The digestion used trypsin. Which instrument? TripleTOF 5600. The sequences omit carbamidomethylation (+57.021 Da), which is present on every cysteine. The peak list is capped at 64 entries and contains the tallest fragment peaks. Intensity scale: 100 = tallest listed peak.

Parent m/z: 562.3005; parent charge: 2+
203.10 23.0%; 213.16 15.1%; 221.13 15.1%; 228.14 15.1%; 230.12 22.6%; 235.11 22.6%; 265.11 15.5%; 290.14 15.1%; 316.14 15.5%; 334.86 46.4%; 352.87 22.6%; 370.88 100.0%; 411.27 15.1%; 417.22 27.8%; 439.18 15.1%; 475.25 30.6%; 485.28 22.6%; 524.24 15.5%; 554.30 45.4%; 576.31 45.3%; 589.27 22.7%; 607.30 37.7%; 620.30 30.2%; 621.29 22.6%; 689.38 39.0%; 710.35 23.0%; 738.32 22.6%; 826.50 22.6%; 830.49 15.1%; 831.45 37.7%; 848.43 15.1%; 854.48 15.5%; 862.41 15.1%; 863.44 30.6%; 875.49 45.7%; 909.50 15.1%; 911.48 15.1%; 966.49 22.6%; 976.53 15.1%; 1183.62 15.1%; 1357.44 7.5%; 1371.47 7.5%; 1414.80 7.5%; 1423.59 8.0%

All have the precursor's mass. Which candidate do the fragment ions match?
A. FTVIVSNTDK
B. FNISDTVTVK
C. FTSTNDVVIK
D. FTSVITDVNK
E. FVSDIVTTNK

Choice D, FTSVITDVNK. b and y ions with a match: 2 for A, 1 for B, 2 for C, 6 for D and 2 for E.

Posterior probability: 99%
Fragment annotation: 221.13 -> a2, 417.22 -> b4-H2O, 475.25 -> y4, 576.31 -> y5, 689.38 -> y6, 863.44 -> b8, 875.49 -> y8, 976.53 -> y9